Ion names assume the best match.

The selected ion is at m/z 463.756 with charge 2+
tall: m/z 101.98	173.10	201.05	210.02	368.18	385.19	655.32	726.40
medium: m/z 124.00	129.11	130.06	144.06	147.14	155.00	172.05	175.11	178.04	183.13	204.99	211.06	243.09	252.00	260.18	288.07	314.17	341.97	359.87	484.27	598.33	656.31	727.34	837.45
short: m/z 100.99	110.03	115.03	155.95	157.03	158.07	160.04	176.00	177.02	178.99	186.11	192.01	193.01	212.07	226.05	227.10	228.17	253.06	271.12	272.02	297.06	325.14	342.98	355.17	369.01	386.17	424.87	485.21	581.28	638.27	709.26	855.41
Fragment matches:
ion	m/z
y1	175.11
y2	288.07
y3	385.19
y4	484.27
y4++	243.09
y5	598.33
y6	655.32
y7	726.40
y8	855.41
b2	201.05
y1-NH3	158.07
y2-NH3	271.12
y3-NH3	368.18
y5-NH3	581.28
y8-H2O	837.45
b2-H2O	183.13
a2	173.10
y3-NH3 isotope	369.01
y3 isotope	386.17
y4 isotope	485.21
y6 isotope	656.31
y7 isotope	727.34
Candidate peptides:
#1 AEAGNVPLR (near certain, 99%)
Mods: none | Elemental formula: C39H67N13O13 | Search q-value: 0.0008 | Stretches of unproven order: none

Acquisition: Protease: trypsin. Fragment ions were generated by HCD. Fragment m/z values are accurate only to about 0.5.